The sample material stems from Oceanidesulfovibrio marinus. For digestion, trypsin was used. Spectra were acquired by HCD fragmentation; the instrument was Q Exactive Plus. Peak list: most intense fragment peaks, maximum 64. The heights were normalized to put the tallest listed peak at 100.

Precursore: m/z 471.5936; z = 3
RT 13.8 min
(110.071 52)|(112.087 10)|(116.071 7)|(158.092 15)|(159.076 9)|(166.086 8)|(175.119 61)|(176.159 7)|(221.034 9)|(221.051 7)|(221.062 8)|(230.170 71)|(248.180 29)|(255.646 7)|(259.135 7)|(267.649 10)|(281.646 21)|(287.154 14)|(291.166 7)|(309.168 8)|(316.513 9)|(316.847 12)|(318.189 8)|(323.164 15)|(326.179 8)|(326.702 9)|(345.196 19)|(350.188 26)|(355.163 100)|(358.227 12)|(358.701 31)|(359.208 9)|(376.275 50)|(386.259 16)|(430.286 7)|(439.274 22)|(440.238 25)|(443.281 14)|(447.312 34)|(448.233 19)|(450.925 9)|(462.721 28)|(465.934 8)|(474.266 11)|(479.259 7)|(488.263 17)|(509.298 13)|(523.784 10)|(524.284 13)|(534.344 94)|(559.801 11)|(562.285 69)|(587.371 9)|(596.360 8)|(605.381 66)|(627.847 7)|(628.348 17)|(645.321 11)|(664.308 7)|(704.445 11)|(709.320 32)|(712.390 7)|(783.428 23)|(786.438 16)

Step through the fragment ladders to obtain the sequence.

The precursor has m/z 471.5936 and charge 3+, which gives a neutral mass of 1411.759 Da.

y series read C-terminus first; origin at water plus a proton (19.018):
y1 376.275: +357.257 = K(+229.16)
y2 447.312: +71.037 = A
y3 534.344: +87.032 = S
y4 605.381: +71.037 = A
y5 704.445: +99.064 = V
Gap between the last y ion and the whole peptide (MH+): 708.32 = a stretch of undetermined residues

b ladder as read from the N-terminus, with a proton (1.007) as the base:
b? 562.285: +561.278 = a stretch of undetermined residues
b? 709.320: +147.035 = M(+15.99)

From these steps alone: [561.278]M(ox)VASAK(tmt).

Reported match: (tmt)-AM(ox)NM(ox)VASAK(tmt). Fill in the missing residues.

The gap of 561.278 is (tmt)-AM(ox)N, calculated 561.278.
The peptide's calculated mass is 1411.757 Da.

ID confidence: 99%
Explained peaks:
| m/z | ion |
|---|---|
| 230.170 | cleaved tag |
| 376.275 | y1+ |
| 430.286 | y2-NH3+ |
| 447.312 | y2+ |
| 474.266 | y7-H2O++ |
| 534.344 | y3+ |
| 562.285 | b3+ |
| 587.371 | y4-H2O+ |
| 605.381 | y4+ |
| 645.321 | b4-CH4SO+ |
| 704.445 | y5+ |
| 709.320 | b4+ |